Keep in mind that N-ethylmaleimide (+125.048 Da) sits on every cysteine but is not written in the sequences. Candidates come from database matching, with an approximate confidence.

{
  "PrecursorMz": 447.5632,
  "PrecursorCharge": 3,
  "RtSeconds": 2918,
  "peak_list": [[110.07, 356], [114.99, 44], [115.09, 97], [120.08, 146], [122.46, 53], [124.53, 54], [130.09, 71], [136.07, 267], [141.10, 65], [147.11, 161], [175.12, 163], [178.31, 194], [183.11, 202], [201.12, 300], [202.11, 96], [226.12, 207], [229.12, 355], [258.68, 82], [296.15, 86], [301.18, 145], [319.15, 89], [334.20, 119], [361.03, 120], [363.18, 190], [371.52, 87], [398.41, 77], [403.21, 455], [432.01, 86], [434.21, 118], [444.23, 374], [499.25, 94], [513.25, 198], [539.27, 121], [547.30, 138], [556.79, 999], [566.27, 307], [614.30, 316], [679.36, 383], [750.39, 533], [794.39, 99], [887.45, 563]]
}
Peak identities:
175.12,y1
403.21,y3
202.11,y3(2+)
566.27,y4
679.36,y5
750.39,y6
887.45,y7
444.23,y7(2+)
556.79,y9(2+)
371.52,y9(3+)
614.30,y10(2+)
229.12,b2
296.15,b5(2+)
201.12,a2
226.12,internal PQ
363.18,internal PQH
434.21,internal PQHA
547.30,internal PQHAL
110.07,imm. H
136.07,imm. Y
Likeliest peptide: IDPQHALYPMR 0.99
Theoretical neutral mass: 1339.6707 Da | Mass error: -2.2 ppm | Share of listed intensity explained: 73% | Protein match: Acyl-CoA N-acyltransferase (FGENESH: predicted gene_3.32, A0A0K3CAZ7) | Location: 186-196 | Species: Rhodotorula toruloides | Precursor neutral mass: 1339.668 Da | Order not shown by the fragments: P3-Q4, P9-M10

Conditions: The study's record names Yarrowia lipolytica and Rhodotorula toruloides. Experimental condition: strain: IFO0880; material: cells; method: label-free data-dependent acquisition, Orbitrap Fusion Lumos. Digest: trypsin. Dissociation method: HCD.